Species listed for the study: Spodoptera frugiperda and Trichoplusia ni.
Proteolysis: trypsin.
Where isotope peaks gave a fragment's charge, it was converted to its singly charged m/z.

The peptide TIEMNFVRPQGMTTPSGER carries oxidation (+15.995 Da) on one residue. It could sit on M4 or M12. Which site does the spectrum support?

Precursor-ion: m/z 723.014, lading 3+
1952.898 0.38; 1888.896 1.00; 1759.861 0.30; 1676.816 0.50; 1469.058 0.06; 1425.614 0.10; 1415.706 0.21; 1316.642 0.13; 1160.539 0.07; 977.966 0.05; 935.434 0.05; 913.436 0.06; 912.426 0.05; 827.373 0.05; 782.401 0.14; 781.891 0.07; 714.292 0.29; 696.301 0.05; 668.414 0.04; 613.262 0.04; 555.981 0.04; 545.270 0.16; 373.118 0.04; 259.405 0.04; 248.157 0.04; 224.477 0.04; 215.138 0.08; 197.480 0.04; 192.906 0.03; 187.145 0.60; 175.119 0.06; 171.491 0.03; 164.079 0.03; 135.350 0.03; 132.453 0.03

Ion evidence (y12+ at 1316.642, y13+ at 1415.706 and y15+ at 1676.816) fits M4, not M12. Modified at M4: TIEM(ox)NFVRPQGMTTPSGER.

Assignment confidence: 0.99
Fragment matches: y1+ (175.119), a2+ (187.145), b2+ (215.138), y5+ (545.270), y14++ (781.891), y16++ (912.426), y9+ (935.434), y11+ (1160.539), y12+ (1316.642), y13+ (1415.706), y15+ (1676.816), y16-CH4SO+ (1759.861), y17-CH4SO+ (1888.896), y17+ (1952.898)